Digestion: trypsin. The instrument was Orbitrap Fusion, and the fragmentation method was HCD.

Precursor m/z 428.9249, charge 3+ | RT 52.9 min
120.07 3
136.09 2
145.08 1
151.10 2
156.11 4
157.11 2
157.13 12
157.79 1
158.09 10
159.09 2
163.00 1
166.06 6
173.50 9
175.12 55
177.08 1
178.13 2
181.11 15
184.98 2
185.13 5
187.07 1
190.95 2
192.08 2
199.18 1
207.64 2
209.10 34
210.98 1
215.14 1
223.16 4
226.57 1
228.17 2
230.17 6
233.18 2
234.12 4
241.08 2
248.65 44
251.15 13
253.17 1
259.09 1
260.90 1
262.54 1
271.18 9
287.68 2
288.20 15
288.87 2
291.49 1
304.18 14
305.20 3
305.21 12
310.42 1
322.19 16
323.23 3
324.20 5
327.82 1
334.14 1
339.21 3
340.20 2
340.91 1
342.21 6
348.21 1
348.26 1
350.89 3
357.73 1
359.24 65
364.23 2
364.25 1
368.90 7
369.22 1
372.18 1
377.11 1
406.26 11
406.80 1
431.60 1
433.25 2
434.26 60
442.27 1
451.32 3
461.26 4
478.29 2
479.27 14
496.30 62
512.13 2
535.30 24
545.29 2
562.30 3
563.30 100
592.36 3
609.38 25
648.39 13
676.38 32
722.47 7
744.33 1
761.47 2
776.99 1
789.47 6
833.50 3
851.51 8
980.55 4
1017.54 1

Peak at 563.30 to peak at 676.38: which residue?
The separation is 113.08, consistent with leucine or isoleucine (L/I) at residue mass 113.08.

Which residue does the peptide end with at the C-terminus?
R = arginine.

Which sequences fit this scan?
[+304.2071]-EELLHALR
Certainty: confident

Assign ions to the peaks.
175.12 y1; 288.20 y2; 359.24 y3; 496.30 y4; 248.65 y4^2+; 609.38 y5; 305.20 y5^2+; 722.47 y6; 851.51 y7; 434.26 b1; 563.30 b2; 676.38 b3; 789.47 b4; 157.11 y1-18; 158.09 y1-17; 271.18 y2-17; 342.21 y3-17; 478.29 y4-18; 479.27 y4-17; 592.36 y5-17; 833.50 y7-18; 545.29 b2-18; 406.26 a1; 535.30 a2; 648.39 a3; 761.47 a4; 157.13 int. AL-28; 181.11 int. HA-28; 185.13 int. AL; 209.10 int. HA; 223.16 int. LH-28; 251.15 int. LH; 322.19 int. LHA; 364.23 int. LLH; 305.21 intact tag

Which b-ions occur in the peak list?
b1, b2, b3 and b4.

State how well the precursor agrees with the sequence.
The expected m/z is 428.9247, making the error +0.5 ppm.

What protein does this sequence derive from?
Exonuclease 3'-5' domain-containing protein 2 (Exd2, B2GUW4), residues 548 to 555.

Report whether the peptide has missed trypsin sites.
No.